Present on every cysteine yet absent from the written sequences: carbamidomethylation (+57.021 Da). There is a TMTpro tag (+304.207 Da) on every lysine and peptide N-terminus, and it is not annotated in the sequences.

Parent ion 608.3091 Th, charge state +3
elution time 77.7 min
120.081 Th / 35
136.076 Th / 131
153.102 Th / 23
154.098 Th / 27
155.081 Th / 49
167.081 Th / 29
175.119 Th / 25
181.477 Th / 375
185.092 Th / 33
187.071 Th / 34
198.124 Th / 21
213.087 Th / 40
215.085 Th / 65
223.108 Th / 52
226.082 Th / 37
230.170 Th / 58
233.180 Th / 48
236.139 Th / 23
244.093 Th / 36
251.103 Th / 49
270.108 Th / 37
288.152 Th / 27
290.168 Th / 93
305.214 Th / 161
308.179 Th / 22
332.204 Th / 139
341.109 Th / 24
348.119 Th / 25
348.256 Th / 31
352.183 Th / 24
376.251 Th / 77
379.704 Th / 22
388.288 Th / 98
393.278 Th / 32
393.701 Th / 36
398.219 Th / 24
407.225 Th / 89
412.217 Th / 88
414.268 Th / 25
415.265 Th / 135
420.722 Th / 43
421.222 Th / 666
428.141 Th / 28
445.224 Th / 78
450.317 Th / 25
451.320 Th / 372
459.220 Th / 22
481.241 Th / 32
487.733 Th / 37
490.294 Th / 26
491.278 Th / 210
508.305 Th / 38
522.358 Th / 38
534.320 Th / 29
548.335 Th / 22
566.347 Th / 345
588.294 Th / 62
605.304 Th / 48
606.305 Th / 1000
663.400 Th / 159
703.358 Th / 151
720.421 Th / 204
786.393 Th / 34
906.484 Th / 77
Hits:
  ADDPT(-h2o)MGEGPDK - high
Molecular formula: C65[13C]14H125N15[15N]4O27S
Mass error: -0.5 ppm
Backbone bonds with an ion: 10 of 11
Protein match: Syntaxin-binding protein 1 (STXBP1, P61764)
Location: 214-225
Protein's organism: Homo sapiens
Neutral mass: 1821.905 Da
Explained peaks:
- 451.320: y_1
- 566.347: y_2
- 663.400: y_3
- 332.204: y_3++
- 720.421: y_4
- 906.484: y_6
- 376.251: b_1
- 491.278: b_2
- 606.305: b_3
- 703.358: b_4
- 786.393: b_5
- 548.335: y_2-H2O
- 588.294: b_3-H2O
- 348.256: a_1
- 155.081: internal GP
- 185.092: internal DP-CO
- 187.071: internal GE
- 213.087: internal DP
- 215.085: internal T(-h2o)M
- 226.082: internal GEG-H2O
- 244.093: internal GEG
- 270.108: internal GPD
- 305.214: cleaved tag

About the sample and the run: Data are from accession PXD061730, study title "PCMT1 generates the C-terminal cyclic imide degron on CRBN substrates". Species in the dataset: Homo sapiens and Mus musculus. The sample: run type: fraction series; material: hippocampus; tmt channels: wild type and Crbn knockout mice (4 each); fraction: 4. The proteins had been digested by trypsin. Instrument = Orbitrap Eclipse; fragmentation = HCD.